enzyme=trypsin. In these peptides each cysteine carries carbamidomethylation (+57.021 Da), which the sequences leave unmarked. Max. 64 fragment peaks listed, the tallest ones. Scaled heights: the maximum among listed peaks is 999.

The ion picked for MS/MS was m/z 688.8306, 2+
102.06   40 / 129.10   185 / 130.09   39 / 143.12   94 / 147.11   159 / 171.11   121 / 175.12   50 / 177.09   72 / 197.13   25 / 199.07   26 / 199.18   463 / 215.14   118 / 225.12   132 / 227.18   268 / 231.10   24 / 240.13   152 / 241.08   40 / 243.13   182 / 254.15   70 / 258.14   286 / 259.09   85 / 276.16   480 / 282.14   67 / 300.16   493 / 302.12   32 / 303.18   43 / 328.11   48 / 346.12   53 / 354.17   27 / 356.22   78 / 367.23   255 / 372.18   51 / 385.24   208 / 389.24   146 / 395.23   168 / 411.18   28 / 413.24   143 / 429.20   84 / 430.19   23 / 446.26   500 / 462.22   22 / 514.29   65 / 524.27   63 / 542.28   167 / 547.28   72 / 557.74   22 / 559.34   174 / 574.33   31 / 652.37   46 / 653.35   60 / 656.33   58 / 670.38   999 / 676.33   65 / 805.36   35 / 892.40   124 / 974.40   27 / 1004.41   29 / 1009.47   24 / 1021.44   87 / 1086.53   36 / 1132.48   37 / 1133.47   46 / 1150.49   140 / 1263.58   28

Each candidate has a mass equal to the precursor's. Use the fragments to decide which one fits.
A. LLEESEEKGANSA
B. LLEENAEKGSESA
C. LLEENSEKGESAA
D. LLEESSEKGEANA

Candidate A, LLEESEEKGANSA.

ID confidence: almost certain, 99%
Peak labels: 199.18: a2; 227.18: b2; 1150.49: y11; 892.40: y9; 1021.44: y10; 356.22: b3; 547.28: y6; 177.09: y2; 676.33: y7; 1133.47: y11-NH3; 102.06: imm E; 1132.48: y11-H2O; 1086.53: b10; 805.36: y8; 1004.41: y10-NH3; 1263.58: y12